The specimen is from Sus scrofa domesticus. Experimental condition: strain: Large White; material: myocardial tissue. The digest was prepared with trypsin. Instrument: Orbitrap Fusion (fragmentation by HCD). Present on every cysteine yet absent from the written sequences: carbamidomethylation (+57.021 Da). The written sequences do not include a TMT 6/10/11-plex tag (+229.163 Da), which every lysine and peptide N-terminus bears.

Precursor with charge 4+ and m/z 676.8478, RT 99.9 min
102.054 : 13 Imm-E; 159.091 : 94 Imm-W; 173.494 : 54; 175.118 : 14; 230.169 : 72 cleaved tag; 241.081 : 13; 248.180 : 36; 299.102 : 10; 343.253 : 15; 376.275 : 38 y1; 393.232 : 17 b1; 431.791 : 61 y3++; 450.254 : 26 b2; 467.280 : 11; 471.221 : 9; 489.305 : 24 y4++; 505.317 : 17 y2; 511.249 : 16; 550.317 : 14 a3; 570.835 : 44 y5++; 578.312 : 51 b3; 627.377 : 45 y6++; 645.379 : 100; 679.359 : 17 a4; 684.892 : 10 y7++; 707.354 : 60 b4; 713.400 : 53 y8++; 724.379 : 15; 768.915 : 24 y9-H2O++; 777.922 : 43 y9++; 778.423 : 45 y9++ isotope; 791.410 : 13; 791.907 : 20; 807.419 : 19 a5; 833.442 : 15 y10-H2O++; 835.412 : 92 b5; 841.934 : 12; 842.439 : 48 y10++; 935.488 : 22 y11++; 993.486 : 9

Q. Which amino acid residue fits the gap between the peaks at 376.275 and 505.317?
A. Gap: 129.042 | Match: glutamate (E) | Residue mass: 129.043

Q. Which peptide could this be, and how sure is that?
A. YGQEQWEEGDLYDKEK - near certain, 99%